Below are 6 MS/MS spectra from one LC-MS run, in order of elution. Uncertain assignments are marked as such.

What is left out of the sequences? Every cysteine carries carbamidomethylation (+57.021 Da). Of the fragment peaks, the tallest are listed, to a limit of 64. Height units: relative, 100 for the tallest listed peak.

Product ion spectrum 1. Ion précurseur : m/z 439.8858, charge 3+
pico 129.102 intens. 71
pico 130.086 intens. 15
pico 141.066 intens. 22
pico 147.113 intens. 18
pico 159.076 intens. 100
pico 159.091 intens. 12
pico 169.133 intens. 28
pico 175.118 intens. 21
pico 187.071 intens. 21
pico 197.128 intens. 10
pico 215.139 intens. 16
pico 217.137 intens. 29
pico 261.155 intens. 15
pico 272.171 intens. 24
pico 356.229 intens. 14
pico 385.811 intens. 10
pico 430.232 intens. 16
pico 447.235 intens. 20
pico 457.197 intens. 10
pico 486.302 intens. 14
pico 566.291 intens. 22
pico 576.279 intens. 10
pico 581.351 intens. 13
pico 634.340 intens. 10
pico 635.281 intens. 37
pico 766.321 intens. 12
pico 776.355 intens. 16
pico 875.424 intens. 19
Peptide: DAGAKVEAEWNK
Conf.: high
Fragment annotation: y1-H2O = 129.10 | y1-NH3 = 130.09 | y1 = 147.11 | a2 = 159.08 | W immonium = 159.09 | b2 = 187.07 | y2 = 261.16 | internal-GAKV = 356.23 | y3 = 447.24 | y10(2+) = 566.29 | y4 = 576.28 | y6 = 776.36 | y7 = 875.42

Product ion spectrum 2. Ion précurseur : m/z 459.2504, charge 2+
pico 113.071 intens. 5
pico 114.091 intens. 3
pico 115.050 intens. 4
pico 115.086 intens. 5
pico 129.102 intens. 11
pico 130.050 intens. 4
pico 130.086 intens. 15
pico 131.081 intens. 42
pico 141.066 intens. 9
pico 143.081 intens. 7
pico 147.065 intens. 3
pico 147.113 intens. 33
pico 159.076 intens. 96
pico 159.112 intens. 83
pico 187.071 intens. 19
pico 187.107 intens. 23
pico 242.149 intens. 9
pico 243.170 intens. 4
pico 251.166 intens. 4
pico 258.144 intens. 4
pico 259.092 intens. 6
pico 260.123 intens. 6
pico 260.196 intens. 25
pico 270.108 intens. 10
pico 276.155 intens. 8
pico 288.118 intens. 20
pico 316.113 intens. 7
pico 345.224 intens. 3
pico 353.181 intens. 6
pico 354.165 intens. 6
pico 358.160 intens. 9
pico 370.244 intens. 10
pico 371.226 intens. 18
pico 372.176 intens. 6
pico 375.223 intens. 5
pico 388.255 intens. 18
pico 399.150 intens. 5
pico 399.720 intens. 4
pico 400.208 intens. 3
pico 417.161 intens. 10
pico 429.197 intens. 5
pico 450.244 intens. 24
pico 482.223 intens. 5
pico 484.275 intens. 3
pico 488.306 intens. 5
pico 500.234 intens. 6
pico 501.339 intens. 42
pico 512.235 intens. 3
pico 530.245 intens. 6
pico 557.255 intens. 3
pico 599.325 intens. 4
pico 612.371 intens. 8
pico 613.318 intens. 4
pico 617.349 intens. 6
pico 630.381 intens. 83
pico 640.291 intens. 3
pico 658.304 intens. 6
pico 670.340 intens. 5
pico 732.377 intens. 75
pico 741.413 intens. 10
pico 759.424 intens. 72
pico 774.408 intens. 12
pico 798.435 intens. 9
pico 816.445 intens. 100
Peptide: TGEELQIK
Conf.: high
Fragment annotation: y1-H2O = 129.10 | y1-NH3 = 130.09 | a2 = 131.08 | b2-H2O = 141.07 | y1 = 147.11 | b2 = 159.08 | internal-GE = 187.07 | internal-LQ = 242.15 | y2-NH3 = 243.17 | internal-EE = 259.09 | a3 = 260.12 | y2 = 260.20 | b3-H2O = 270.11 | b3 = 288.12 | internal-GEE = 316.11 | internal-EEL-H2O = 354.17 | y3-H2O = 370.24 | y3-NH3 = 371.23 | internal-EEL = 372.18 | y3 = 388.26 | b4-H2O = 399.15 | y7-H2O(2+) = 399.72 | b4 = 417.16 | internal-GEEL = 429.20 | p-H2O(2+) = 450.24 | internal-ELQI = 484.28 | internal-EELQ = 500.23 | y4 = 501.34 | b5-H2O = 512.24 | b5 = 530.25 | y5-H2O = 612.37 | y5 = 630.38 | b6-H2O = 640.29 | b6 = 658.30 | y6-H2O = 741.41 | y6 = 759.42 | y7-H2O = 798.44 | y7 = 816.45

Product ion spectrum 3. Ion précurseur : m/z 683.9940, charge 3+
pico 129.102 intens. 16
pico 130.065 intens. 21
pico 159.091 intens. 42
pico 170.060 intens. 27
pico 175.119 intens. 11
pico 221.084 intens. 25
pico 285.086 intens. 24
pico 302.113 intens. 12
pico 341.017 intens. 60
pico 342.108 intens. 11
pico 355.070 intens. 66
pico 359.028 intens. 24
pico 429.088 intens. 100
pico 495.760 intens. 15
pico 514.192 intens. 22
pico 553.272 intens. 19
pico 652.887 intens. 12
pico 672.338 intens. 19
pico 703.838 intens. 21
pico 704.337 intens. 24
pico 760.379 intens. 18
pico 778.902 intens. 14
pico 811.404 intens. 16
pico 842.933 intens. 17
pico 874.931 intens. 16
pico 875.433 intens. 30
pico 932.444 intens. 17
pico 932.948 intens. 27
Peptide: WDGATLSVDDM(+15.99)INEGVRR
Conf.: fairly high
Fragment annotation: W immonium = 159.09 | y1 = 175.12 | b2 = 302.11 | y8(2+) = 495.76 | y9(2+) = 553.27 | y12(2+) = 703.84 | y12(2+)+i = 704.34 | y13(2+) = 760.38 | y16-CH4SO(2+) = 842.93 | y16(2+) = 874.93 | y16(2+)+i = 875.43 | y17(2+) = 932.44 | y17(2+)+i = 932.95

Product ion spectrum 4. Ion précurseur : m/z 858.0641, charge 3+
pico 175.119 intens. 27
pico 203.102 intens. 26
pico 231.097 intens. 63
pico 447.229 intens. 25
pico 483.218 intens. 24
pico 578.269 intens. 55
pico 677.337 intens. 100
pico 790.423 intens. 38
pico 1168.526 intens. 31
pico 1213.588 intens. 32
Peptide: GGTVTAGTSSQITDGASCMIVMSGQR
Conf.: low
Fragment annotation: y1 = 175.12 | y4 = 447.23 | y5 = 578.27 | y6 = 677.34 | y7 = 790.42 | y10 = 1168.53

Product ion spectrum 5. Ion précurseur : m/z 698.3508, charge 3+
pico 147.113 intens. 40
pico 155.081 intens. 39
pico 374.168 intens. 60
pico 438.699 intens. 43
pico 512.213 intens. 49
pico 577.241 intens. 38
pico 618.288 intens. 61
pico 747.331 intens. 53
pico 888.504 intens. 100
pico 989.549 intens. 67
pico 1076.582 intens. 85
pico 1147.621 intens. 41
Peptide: QAPSYAEQAASTDLLETGIK
Conf.: fairly high
Fragment annotation: y1 = 147.11 | b6 = 618.29 | b7 = 747.33 | y8 = 888.50 | y9 = 989.55 | y10 = 1076.58 | y11 = 1147.62

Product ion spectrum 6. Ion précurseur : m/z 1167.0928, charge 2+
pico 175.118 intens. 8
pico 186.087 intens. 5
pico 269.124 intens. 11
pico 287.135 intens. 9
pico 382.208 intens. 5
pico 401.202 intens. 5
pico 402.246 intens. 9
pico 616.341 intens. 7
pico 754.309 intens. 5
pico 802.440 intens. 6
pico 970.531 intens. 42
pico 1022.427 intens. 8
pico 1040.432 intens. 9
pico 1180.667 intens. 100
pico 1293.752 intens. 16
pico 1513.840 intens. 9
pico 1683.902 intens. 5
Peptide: GQTIADSM(+15.99)GYIPLPASVVDQVR
Conf.: fairly high
Fragment annotation: y1 = 175.12 | b2 = 186.09 | b3-H2O = 269.12 | b3 = 287.14 | b4-H2O = 382.21 | internal-TIAD = 401.20 | y3 = 402.25 | y5 = 616.34 | y7 = 802.44 | y9 = 970.53 | b10-H2O = 1022.43 | b10 = 1040.43 | y11 = 1180.67 | y12 = 1293.75 | y14 = 1513.84 | y16-CH4SO = 1683.90

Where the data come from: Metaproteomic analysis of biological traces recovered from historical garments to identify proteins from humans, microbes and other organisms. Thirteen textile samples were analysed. Recorded for this sample: material: biological traces on historical clothing; extract: SDS-PAGE single band, trypsin digest. Cleavage enzyme: trypsin. Data were collected on Orbitrap Astral.